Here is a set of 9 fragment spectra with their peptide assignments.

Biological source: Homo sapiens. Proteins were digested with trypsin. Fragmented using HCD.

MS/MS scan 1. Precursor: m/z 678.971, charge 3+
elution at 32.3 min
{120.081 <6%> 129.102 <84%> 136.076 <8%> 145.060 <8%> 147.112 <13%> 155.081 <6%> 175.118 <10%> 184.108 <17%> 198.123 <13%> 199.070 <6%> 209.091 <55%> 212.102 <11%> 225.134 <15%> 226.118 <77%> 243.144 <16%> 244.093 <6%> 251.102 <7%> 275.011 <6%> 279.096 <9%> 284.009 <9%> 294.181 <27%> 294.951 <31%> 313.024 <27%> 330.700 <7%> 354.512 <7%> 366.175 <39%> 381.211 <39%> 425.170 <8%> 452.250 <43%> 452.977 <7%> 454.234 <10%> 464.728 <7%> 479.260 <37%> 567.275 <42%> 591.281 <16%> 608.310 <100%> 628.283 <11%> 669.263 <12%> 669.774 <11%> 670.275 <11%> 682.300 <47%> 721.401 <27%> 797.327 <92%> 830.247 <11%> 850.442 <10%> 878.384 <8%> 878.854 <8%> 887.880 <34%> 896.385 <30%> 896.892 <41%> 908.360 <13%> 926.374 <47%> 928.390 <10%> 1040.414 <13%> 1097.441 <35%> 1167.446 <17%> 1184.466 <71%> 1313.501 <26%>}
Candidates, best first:
1) NKPGPNIESGNEDDDASFK as its M+1 isotope: good
Monoisotopic mass: 2032.8974 Da | Organism: Homo sapiens
Peak labels: b(6) = 608.310, y(7) = 797.327, y(1)-H2O = 129.102, b(2)-NH3 = 226.118, y(11) = 1184.466, y(6) = 682.300, y(8) = 926.374, y(4) = 452.250, y(5) = 567.275, y(17)(2+) 13C = 896.892, y(3) = 381.211, PGPN internal = 366.175, PGPNI internal = 479.260, y(10) = 1097.441, y(17)-NH3(2+) = 887.880, y(17)(2+) = 896.385, b(7) = 721.401, y(2) = 294.181, y(12) = 1313.501, PN-CO internal = 184.108, y(11)-NH3 = 1167.446, b(2) = 243.144, b(6)-NH3 = 591.281, b(2)-H2O = 225.134, y(9) = 1040.414, y(1) = 147.112, y(8)-H2O = 908.360, PN internal = 212.102, b(8) = 850.442, SG internal = 145.060, imm F = 120.081, PG internal = 155.081, NE internal = 244.093

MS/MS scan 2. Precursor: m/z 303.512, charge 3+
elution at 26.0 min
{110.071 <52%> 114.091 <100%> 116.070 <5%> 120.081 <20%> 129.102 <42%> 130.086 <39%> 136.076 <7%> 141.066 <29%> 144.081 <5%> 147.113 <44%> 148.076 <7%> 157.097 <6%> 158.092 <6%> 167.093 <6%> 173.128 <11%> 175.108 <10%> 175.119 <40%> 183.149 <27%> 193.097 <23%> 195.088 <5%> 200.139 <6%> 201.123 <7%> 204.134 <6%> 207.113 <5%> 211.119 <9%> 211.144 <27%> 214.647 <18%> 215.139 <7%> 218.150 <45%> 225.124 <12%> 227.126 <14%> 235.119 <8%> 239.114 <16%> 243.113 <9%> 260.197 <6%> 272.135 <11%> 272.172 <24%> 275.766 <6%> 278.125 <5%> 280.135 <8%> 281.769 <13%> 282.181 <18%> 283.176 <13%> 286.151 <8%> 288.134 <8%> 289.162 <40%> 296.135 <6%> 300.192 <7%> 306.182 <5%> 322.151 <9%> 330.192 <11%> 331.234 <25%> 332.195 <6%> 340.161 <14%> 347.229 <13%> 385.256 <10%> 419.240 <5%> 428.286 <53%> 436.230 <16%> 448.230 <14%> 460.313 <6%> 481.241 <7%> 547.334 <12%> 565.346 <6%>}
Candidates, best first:
1) (+42.01)-VTTHPLAK: firm
Monoisotopic mass: 907.5127 Da | Organism: Homo sapiens
Peak labels: a(1) = 114.091, y(4) = 428.286, imm H = 110.071, y(2) = 218.150, y(1) = 147.113, y(1)-H2O = 129.102, y(1)-NH3 = 130.086, PL-CO internal = 183.149, PL internal = 211.144, y(3) = 331.234, y(4)(2+) = 214.647, PLA internal = 282.181, TH internal = 239.114, TTH internal = 340.161, y(5)(2+) = 283.176, b(2)-H2O = 225.124, TTH-H2O internal = 322.151, TH-CO internal = 211.119, HP internal = 235.119, y(2)-NH3 = 201.123, b(4) = 481.241, a(2) = 215.139, y(2)-H2O = 200.139, y(5) = 565.346, HPLA internal = 419.240

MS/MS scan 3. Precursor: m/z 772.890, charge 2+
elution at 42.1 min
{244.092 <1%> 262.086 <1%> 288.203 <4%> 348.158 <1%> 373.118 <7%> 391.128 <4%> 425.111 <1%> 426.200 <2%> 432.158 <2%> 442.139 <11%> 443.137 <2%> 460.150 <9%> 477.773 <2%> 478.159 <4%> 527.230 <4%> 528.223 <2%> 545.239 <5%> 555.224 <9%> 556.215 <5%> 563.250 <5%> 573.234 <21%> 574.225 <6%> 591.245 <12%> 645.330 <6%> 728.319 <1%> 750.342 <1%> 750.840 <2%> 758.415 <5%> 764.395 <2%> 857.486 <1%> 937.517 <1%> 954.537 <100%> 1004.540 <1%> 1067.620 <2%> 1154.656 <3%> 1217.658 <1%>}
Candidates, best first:
1) ENM(+15.99)SIPVIANGDIR: firm
Monoisotopic mass: 1543.7664 Da | Organism: Homo sapiens
Peak labels: y(9) = 954.537, b(5)-H2O = 573.234, b(5) = 591.245, b(4)-H2O = 460.150, b(3)-H2O = 373.118, y(6) = 645.330, a(5) = 563.250, y(7) = 758.415, y(2) = 288.203, b(4) = 478.159, b(3) = 391.128, y(11) = 1154.656, y(9)(2+) = 477.773, y(10) = 1067.620, M(+15.99)SI internal = 348.158, b(2) = 244.092, NM(+15.99) internal = 262.086, y(9)-NH3 = 937.517, y(8) = 857.486

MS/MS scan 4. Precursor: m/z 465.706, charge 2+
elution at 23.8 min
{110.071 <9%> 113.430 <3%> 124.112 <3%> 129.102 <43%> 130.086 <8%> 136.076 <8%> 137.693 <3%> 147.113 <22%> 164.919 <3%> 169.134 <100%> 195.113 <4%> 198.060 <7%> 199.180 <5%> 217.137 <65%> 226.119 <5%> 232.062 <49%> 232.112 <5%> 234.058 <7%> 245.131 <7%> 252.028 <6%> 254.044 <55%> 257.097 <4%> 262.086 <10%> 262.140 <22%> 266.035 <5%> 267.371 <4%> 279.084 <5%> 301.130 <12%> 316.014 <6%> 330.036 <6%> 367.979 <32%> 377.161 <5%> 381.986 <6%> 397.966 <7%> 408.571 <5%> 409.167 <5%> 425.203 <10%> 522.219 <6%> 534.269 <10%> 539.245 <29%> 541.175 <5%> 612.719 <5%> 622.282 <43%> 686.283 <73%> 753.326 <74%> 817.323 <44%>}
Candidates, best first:
1) IMM(+15.99)NYDK: firm
Monoisotopic mass: 929.3987 Da | Organism: Homo sapiens
Peak labels: y(6)-CH4SO = 753.326, y(5) = 686.283, a(2) = 217.137, y(6) = 817.323, y(5)-CH4SO = 622.282, y(1)-H2O = 129.102, y(4) = 539.245, y(1) = 147.113, y(2) = 262.140, y(3) = 425.203, imm Y = 136.076, y(1)-NH3 = 130.086, b(2) = 245.131, y(4)-NH3 = 522.219, y(6)(2+) = 409.167

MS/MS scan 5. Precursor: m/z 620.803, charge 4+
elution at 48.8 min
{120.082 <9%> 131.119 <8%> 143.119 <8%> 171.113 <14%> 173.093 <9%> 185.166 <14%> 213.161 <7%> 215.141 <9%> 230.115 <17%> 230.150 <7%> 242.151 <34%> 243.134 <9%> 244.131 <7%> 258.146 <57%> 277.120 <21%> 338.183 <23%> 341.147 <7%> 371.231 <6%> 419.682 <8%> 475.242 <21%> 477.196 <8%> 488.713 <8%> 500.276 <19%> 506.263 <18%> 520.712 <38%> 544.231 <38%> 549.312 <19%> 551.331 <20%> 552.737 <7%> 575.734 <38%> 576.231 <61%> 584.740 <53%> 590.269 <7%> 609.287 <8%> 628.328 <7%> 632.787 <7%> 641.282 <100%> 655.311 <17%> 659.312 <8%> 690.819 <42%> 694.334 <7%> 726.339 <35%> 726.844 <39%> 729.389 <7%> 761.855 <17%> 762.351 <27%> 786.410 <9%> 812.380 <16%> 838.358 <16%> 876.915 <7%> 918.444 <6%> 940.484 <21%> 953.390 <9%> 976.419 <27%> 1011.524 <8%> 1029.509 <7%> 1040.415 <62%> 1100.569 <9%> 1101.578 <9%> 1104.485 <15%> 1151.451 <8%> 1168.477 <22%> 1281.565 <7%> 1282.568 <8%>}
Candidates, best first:
1) SGILEQTGATAAVLQSDTM(+15.99)DHYR: firm
Monoisotopic mass: 2479.1649 Da | Organism: Homo sapiens
Peak labels: y(10)(2+) = 641.282, y(8) = 1040.415, y(9)-NH3(2+) = 576.231, b(3) = 258.146, y(9)(2+) = 584.740, y(11)(2+) = 690.819, y(12)(2+) 13C = 726.844, y(8)(2+) = 520.712, y(9)-H2O(2+) = 575.734, y(12)(2+) = 726.339, LQ internal = 242.151, y(8)-CH4SO = 976.419, y(13)(2+) 13C = 762.351, y(2) = 338.183, y(9) = 1168.477, b(10)-H2O = 940.484, y(3) = 475.242, b(5) = 500.276, y(13)(2+) = 761.855, QT internal = 230.115, y(14)(2+) = 812.380, y(6) = 838.358, y(9)-CH4SO = 1104.485, VL-CO internal = 185.166, GI internal = 171.113, AT internal = 173.093, LE-CO internal = 215.141, b(8) = 786.410, y(7) = 953.390, b(12) 13C = 1101.578, LE internal = 243.134, b(12) = 1100.569, y(9)-NH3 = 1151.451, y(6)(2+) = 419.682, b(11)-H2O = 1011.524, y(7)(2+) = 477.196, y(10) 13C = 1282.568, y(8)-CH4SO(2+) = 488.713, y(10)-CH4SO(2+) = 609.287, GI-CO internal = 143.119, a(3) = 230.150, y(10) = 1281.565, ATA internal = 244.131, y(4) = 590.269, VL internal = 213.161, b(6) = 628.328, y(12)-CH4SO(2+) = 694.334, b(7) = 729.389, b(4) = 371.231

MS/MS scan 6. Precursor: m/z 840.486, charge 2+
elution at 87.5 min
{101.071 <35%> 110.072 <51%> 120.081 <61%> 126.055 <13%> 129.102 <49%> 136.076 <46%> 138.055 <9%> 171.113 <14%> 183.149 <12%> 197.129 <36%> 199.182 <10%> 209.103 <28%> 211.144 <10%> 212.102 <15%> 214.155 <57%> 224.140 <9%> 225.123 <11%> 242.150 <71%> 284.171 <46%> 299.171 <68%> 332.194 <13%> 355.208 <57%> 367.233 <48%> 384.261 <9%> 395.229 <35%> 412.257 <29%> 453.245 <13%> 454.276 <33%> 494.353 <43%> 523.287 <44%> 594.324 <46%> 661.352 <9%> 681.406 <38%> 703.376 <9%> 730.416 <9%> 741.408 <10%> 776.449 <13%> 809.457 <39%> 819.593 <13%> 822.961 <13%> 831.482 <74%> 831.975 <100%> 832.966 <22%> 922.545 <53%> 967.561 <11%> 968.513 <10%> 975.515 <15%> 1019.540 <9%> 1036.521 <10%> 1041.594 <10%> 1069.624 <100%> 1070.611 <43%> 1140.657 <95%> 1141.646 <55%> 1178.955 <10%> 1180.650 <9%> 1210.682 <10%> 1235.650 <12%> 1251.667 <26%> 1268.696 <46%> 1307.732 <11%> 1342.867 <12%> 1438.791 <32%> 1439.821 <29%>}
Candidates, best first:
1) QLGLQAFLQNLVAHK: firm
Monoisotopic mass: 1678.9519 Da | Organism: Homo sapiens
Peak labels: y(9) = 1069.624, prec-NH3(2+) = 831.975, y(10) = 1140.657, prec-H2O(2+) = 831.482, b(2) = 242.150, b(3) = 299.171, imm F = 120.081, a(2) = 214.155, y(3) = 355.208, y(8) = 922.545, imm H = 110.072, y(1)-H2O = 129.102, y(11) = 1268.696, b(6)-NH3 = 594.324, y(2) = 284.171, b(5)-NH3 = 523.287, y(7) = 809.457, y(6) = 681.406, b(4)-NH3 = 395.229, a(1) = 101.071, y(4) = 454.276, y(13) = 1438.791, b(4) = 412.257, AH internal = 209.103, y(11)-NH3 = 1251.667, LG internal = 171.113, AFL internal = 332.194, y(14)(2+) = 776.449, b(2)-NH3 = 225.123, b(12)-H2O = 1307.732, b(2)-H2O = 224.140, a(4) = 384.261

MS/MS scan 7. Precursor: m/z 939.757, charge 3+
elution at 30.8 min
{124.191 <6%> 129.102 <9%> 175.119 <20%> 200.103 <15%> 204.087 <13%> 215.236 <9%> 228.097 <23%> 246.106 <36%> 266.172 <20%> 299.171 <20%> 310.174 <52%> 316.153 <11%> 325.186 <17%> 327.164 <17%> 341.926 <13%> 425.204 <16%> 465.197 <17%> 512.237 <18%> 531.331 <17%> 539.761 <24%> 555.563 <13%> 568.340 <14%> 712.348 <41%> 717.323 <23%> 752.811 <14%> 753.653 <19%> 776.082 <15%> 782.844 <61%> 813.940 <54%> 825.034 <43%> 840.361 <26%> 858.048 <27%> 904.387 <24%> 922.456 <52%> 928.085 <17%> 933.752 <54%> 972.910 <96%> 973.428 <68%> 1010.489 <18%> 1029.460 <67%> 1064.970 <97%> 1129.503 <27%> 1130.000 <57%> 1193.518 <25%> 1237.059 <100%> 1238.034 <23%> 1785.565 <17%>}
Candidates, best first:
1) SGTVSQEALHQDMPEESSEEDSLRR: firm
Monoisotopic mass: 2816.2519 Da | Organism: Homo sapiens
Peak labels: y(21)(2+) = 1237.059, y(18)(2+) = 1064.970, y(16)(2+) = 972.910, y(17)(2+) = 1029.460, y(13)(2+) = 782.844, y(19)(2+) 13C = 1130.000, prec-H2O(3+) = 933.752, b(3) = 246.106, y(22)(3+) = 858.048, y(19)(2+) = 1129.503, y(14)(2+) = 840.361, y(20)(2+) = 1193.518, y(9)(2+) = 539.761, y(15)(2+) = 904.387, b(3)-H2O = 228.097, y(12)(2+) = 717.323, y(1) = 175.119, y(4)(2+) = 266.172, b(10) = 1010.489, y(4) = 531.331, b(4)-H2O = 327.164

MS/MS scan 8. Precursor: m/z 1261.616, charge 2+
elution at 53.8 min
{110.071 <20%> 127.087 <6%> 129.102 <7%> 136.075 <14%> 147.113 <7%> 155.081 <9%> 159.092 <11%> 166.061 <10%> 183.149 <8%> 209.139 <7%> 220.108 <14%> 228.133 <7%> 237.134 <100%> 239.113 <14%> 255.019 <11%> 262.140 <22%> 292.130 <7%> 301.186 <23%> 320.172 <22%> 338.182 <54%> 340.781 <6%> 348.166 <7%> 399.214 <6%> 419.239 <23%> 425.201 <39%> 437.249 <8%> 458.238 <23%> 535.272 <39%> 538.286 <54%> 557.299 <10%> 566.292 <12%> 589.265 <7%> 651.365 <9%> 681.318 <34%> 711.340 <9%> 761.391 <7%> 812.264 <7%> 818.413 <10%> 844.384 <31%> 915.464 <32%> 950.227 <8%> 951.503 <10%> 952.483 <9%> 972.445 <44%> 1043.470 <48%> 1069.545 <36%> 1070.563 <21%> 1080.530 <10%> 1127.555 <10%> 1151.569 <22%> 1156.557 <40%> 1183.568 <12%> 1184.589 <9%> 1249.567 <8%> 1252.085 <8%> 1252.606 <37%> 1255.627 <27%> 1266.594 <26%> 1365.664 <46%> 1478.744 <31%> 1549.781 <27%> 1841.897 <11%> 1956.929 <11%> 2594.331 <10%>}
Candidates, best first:
1) VHTVEDYQAIVDAEWNILYDK as its M+1 isotope: good
Monoisotopic mass: 2520.2173 Da | Organism: Homo sapiens
Peak labels: b(2) = 237.134, y(4) = 538.286, b(3) = 338.182, b(9) = 1043.470, y(11) = 1365.664, b(8) = 972.445, b(10) = 1156.557, y(3) = 425.201, prec-NH3(2+) = 1252.606, b(6) = 681.318, y(12) = 1478.744, b(7) = 844.384, b(11) = 1255.627, y(13) = 1549.781, y(10) = 1266.594, b(4)-H2O = 419.239, y(2) = 262.140, b(3)-H2O = 320.172, y(9) = 1151.569, imm H = 110.071, imm Y = 136.075, HT internal = 239.113, b(5) = 566.292, imm W = 159.092, y(7) = 951.503, y(8) = 1080.530, y(5) = 651.365, y(10)-NH3 = 1249.567, b(4) = 437.249, YQ internal = 292.130, y(1) = 147.113, NI internal = 228.133, a(2) = 209.139, y(1)-H2O = 129.102

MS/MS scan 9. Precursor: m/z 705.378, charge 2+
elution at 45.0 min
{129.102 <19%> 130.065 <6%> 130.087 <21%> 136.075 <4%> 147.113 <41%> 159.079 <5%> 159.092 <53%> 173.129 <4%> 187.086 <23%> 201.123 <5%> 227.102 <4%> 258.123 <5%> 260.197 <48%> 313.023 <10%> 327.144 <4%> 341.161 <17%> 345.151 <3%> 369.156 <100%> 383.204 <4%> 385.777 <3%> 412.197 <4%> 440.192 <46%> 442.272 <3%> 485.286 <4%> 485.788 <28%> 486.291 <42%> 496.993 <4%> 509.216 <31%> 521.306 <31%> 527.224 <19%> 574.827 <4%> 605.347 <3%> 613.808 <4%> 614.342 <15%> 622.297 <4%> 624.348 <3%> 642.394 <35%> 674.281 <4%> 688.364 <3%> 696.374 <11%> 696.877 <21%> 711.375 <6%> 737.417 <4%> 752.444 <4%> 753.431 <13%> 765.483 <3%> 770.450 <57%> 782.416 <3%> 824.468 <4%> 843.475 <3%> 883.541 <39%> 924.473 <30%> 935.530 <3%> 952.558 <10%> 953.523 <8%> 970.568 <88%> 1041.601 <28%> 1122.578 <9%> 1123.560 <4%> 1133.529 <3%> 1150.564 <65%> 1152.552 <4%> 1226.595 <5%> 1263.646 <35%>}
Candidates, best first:
1) (-17.03)-QAWASLQRPEIK: firm
Monoisotopic mass: 1408.7463 Da | Organism: Homo sapiens
Peak labels: b(3) = 369.156, y(8) = 970.568, b(10) = 1150.564, y(6) = 770.450, imm W = 159.092, y(2) = 260.197, b(4) = 440.192, y(4) = 486.291, y(1) = 147.113, y(7) = 883.541, b(11) = 1263.646, y(5) = 642.394, b(5)-H2O = 509.216, y(9)(2+) = 521.306, b(8) = 924.473, y(9) = 1041.601, y(8)(2+) = 485.788, y(1)-NH3 = 130.087, b(5) = 527.224, y(1)-H2O = 129.102, a(3) = 341.161, y(10)(2+) = 614.342, y(6)-NH3 = 753.431, prec-H2O(2+) = 696.374, y(8)-H2O = 952.558, AW internal = 258.123, SL internal = 201.123, b(6)-H2O = 622.297, SL-CO internal = 173.129, PE internal = 227.102, y(6)-H2O = 752.444, RPE internal = 383.204, a(4) = 412.197, SLQR internal = 485.286, y(7)(2+) = 442.272, b(10)-NH3 = 1133.529, y(10)-H2O(2+) = 605.347